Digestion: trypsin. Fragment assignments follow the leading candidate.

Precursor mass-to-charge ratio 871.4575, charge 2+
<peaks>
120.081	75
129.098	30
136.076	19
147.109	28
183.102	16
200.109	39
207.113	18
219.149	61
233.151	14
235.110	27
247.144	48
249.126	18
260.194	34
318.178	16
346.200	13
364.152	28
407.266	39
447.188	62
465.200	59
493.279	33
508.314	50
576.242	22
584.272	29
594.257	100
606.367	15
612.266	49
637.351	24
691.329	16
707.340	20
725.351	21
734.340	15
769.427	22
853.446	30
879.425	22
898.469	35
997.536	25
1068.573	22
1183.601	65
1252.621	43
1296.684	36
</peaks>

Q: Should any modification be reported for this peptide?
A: No, none.

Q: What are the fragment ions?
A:
493.279	y4
606.367	y5 +I
769.427	y6 +Y
898.469	y7 +E
997.536	y8 +V
1068.573	y9 +A
1183.601	y10 +D
1296.684	y11 +I
247.144	b2 +FV
318.178	b3 +A
219.149	a2
120.081	Imm-F
136.076	Imm-Y

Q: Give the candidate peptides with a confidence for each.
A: FVAQIDAVEYIFQAK
Assignment confidence: 0.99

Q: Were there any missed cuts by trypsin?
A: There are none.

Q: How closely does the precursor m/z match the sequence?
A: Calc. m/z 871.4616, error -4.7 ppm.

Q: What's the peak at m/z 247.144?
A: m/z 247.144 is b2: the first 2 residues (FV), charge 1+.

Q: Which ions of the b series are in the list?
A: b2 and b3.